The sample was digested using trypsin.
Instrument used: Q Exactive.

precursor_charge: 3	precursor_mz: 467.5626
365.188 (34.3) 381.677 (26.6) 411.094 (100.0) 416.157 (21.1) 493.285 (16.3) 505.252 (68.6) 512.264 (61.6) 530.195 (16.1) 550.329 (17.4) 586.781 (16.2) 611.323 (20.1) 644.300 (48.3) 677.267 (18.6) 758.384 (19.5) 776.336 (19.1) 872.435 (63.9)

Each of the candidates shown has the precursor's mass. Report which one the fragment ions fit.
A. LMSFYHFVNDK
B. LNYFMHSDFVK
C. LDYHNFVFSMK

LDYHNFVFSMK, candidate C.

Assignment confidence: firm
Interpreted peaks:
- 505.252: y8++
- 872.435: y7
- 512.264: y4
- 644.300: y10++
- 365.188: y3
- 416.157: internal-DYH
- 611.323: y5
- 758.384: y6
- 586.781: y9++